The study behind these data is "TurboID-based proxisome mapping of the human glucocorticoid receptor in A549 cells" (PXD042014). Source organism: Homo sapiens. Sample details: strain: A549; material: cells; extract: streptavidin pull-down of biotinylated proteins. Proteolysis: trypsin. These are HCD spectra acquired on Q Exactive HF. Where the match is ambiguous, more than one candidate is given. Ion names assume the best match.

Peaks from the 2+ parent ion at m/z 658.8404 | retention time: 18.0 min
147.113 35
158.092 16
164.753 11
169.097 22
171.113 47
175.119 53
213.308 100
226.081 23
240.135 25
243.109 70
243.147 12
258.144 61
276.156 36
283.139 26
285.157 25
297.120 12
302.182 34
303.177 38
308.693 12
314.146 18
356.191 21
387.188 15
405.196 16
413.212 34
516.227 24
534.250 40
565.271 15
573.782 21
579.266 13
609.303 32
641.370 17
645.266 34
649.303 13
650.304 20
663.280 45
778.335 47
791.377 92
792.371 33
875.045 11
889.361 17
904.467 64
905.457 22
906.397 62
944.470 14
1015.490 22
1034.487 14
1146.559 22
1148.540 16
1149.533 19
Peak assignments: 791.377 (y_6) | 243.109 (int NQ) | 904.467 (y_7) | 258.144 (y_2-H2O) | 171.113 (b_2) | 663.280 (y_5) | 534.250 (y_4) | 276.156 (y_2) | 147.113 (y_1) | 413.212 (b_4) | 645.266 (y_5-H2O) | 609.303 (y_10++) | 285.157 (b_3) | 516.227 (y_4-H2O) | 1015.490 (y_8-NH3) | 1146.559 (y_9) | 573.782 (y_9++) | 356.191 (int NQI) | 314.146 (int ANQ) | 405.196 (y_3) | 387.188 (y_3-H2O) | 565.271 (y_9-NH3++)
Proposed peptide: VANQIKEEEEK - almost certain, 99%
Molecular formula: C55H93N15O22
Intensity explained: 53%
Cleavages seen: 10 of 10
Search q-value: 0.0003
From protein: SEC23-interacting protein (SEC23IP, Q9Y6Y8)
Taxon: Homo sapiens
Measured neutral mass: 1315.666 Da